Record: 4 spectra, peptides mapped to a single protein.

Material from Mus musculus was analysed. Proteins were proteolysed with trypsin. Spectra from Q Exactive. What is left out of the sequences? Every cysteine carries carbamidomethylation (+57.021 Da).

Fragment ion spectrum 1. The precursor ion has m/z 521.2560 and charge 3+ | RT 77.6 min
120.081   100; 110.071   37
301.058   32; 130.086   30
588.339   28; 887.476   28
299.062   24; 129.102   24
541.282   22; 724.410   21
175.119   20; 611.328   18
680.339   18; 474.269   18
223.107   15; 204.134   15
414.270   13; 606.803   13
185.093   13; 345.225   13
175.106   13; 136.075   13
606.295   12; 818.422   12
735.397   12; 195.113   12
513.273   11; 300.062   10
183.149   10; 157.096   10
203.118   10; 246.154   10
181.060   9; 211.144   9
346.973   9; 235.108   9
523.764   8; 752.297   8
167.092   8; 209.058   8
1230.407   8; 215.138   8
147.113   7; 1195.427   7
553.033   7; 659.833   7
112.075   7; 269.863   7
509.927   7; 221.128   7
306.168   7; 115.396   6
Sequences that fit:
#1 TTFMGHYLHEVAR, 99%
Fragment annotation:
mz,ion
175.119,y1
246.154,y2
345.225,y3
474.269,y4
611.328,y5
306.168,y5^2+
724.410,y6
887.476,y7
541.282,y9^2+
606.803,y10^2+
680.339,y11^2+
185.093,b2-H2O
175.106,a2
110.071,imm H
120.081,imm F
136.075,imm Y

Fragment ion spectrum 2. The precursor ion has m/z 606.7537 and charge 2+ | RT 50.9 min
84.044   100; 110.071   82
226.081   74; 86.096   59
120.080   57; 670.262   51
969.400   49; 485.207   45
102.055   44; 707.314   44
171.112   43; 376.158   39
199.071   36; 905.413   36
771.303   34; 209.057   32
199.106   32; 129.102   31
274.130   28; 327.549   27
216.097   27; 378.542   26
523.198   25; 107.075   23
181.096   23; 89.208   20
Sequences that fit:
#1 ENPTTFM(+15.99)GHY, 99%
Fragment annotation:
mz,ion
376.158,y3
523.198,y4
670.262,y5
771.303,y6
969.400,y8
485.207,y8^2+
707.314,y6-CH4SO
905.413,y8-CH4SO
226.081,b2-H2O
102.055,a1
216.097,a2
171.112,int PT-CO
181.096,int PT-H2O
199.106,int PT
84.044,imm E-H2O
110.071,imm H
120.080,imm F

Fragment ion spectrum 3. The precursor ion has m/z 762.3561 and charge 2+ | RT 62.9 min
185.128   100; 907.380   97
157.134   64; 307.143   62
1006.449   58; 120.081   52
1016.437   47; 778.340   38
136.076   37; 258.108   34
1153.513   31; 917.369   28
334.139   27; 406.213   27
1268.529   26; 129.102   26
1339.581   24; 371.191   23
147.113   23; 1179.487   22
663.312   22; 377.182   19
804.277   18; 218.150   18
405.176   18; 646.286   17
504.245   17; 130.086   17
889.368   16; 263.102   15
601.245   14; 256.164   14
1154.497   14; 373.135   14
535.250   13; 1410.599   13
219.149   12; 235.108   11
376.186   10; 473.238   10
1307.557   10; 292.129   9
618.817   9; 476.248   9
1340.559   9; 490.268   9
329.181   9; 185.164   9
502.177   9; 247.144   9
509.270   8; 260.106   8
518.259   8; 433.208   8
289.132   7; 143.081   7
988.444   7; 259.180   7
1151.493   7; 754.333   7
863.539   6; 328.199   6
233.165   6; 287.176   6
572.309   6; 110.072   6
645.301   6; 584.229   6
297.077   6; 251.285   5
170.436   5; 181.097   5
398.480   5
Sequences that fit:
#1 IAADFVEDQEVCK, 99%
Fragment annotation:
mz,ion
147.113,y1
307.143,y2
406.213,y3
535.250,y4
663.312,y5
778.340,y6
907.380,y7
1006.449,y8
1153.513,y9
1268.529,y10
1339.581,y11
185.128,b2
256.164,b3
371.191,b4
518.259,b5
129.102,y1-H2O
130.086,y1-NH3
289.132,y2-H2O
645.301,y5-H2O
646.286,y5-NH3
889.368,y7-H2O
988.444,y8-H2O
157.134,a2
490.268,a5
143.081,int AA
219.149,int FV-CO
235.108,int DF-CO
247.144,int FV
258.108,int QE
260.106,int VC
263.102,int DF
334.139,int ADF
373.135,int EDQ
376.186,int FVE
405.176,int AADF
433.208,int ADFV
502.177,int EDQE
120.081,imm F

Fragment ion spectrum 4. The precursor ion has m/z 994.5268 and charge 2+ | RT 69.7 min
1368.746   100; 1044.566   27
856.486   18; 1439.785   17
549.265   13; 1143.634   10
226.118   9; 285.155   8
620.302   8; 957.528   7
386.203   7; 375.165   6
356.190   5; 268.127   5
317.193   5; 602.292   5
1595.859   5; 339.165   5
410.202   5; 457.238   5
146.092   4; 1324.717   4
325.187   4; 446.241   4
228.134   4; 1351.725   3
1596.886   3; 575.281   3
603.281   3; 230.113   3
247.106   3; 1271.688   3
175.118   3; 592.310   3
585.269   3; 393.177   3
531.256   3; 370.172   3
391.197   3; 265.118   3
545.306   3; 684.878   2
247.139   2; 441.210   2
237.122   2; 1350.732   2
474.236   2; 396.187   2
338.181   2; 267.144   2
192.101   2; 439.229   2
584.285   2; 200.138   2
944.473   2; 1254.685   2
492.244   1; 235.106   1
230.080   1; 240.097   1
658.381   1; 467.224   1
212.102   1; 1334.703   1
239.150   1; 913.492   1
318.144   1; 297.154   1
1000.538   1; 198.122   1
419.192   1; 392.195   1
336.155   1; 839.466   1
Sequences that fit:
#1 YTQK(+27.99)APQVSTPTLVEAAR, 90%
Fragment annotation:
mz,ion
175.118,y1
317.193,y3
446.241,y4
545.306,y5
658.381,y6
856.486,y8
957.528,y9
1044.566,y10
1143.634,y11
1271.688,y12
1368.746,y13
684.878,y13^2+
1439.785,y14
1595.859,y15
265.118,b2
393.177,b3
549.265,b4
620.302,b5
944.473,b8
839.466,y8-NH3
1254.685,y12-NH3
1350.732,y13-H2O
1351.725,y13-NH3
247.106,b2-H2O
375.165,b3-H2O
531.256,b4-H2O
602.292,b5-H2O
603.281,b5-NH3
237.122,a2
592.310,a5
198.122,int PQ-CO
200.138,int K(+27.99)A-CO
212.102,int TQ-H2O
226.118,int PQ
228.134,int K(+27.99)A
230.113,int TQ
285.155,int QK(+27.99)
297.154,int APQ
325.187,int K(+27.99)AP
356.190,int QK(+27.99)A
386.203,int TQK(+27.99)
457.238,int TQK(+27.99)A

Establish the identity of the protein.
Albumin (Alb, P07724).

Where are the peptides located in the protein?
ENPTTFMGHY (153-162), TTFMGHYLHEVAR (156-168), IAADFVEDQEVCK (329-341), YTQKAPQVSTPTLVEAAR (435-452).

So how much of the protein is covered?
The coverage comes to 47 of 608 residues, or 8%.